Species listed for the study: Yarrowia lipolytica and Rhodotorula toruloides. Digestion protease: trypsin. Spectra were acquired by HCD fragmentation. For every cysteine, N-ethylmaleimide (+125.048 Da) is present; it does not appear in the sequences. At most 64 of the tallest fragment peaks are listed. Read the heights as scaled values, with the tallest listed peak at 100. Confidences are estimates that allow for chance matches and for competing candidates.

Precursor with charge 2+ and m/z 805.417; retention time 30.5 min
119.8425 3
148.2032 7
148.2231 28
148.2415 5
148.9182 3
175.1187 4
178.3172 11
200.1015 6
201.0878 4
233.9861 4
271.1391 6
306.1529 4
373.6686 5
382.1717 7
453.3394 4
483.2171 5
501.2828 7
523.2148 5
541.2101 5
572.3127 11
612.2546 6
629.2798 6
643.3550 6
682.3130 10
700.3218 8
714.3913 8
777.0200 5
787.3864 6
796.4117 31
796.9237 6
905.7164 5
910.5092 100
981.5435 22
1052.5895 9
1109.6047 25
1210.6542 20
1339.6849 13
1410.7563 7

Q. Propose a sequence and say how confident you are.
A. QAAETGAAPVAAAPTQR
Reliability: 99%
Competing matches: none

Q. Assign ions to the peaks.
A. 175.1187: y1, 501.2828: y4, 572.3127: y5, 643.3550: y6, 714.3913: y7, 910.5092: y9, 981.5435: y10, 1052.5895: y11, 1109.6047: y12, 1210.6542: y13, 1339.6849: y14, 1410.7563: y15, 200.1015: b2, 271.1391: b3, 629.2798: b7, 700.3218: b8, 382.1717: b4-H2O, 483.2171: b5-H2O, 612.2546: b7-NH3, 682.3130: b8-H2O, 796.4117: p-H2O++, 201.0878: int(AE)

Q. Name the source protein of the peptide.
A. RNA binding protein (Rt10032_c05g2278, A0A511KD10, Rhodotorula toruloides), residues 182 to 198; number of other genes with the same peptide: 2.

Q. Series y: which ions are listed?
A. y1, y4, y5, y6, y7, y9, y10, y11, y12, y13, y14 and y15.